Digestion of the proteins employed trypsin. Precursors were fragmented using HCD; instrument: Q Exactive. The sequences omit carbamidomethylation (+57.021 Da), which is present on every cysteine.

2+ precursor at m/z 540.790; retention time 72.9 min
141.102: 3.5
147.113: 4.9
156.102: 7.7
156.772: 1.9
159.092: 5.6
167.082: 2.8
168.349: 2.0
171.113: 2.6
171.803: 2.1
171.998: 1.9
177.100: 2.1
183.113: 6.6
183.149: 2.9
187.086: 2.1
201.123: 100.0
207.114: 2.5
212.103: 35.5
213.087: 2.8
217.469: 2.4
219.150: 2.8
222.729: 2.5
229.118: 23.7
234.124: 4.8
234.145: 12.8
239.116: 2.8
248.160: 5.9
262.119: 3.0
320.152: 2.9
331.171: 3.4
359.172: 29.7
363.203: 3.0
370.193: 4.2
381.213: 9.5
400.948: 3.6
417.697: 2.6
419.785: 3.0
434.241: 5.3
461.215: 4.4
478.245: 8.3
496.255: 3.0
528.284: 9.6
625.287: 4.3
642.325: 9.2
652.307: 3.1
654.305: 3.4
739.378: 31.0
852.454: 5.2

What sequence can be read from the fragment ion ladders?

For the precursor at m/z 540.790 in charge state 2+, the neutral mass is 1079.565 Da.

Take water plus a proton (19.018) as the start and read the y series from the C-terminus:
y1 147.113: +128.095 = K
y2 234.145: +87.032 = S
y3 381.213: +147.068 = F
y4 528.284: +147.071 = F
y5 642.325: +114.041 = N
y6 739.378: +97.053 = P
y7 852.454: +113.076 = L/I
Gap between the last y ion and the whole peptide (MH+): 228.12 = perhaps D + L/I, or E + V (order unknown)

The steps fix {228.12}LPNFFSK, where a mass stands for residues that they leave open. Each L may be isoleucine.

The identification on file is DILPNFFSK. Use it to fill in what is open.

Gap 228.12 -> DI (228.111)
Calculated mass 1079.565 Da; observed 1079.565 Da.

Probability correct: 99%
Ion assignments:
147.11,y1
201.12,a2
212.10,int. PN
229.12,b2
234.12,int. NF-CO
234.15,y2
262.12,int. NF
359.17,int. PNF
363.20,y3-H2O
370.19,y6++
381.21,y3
528.28,y4
642.33,y5
739.38,y6
852.45,y7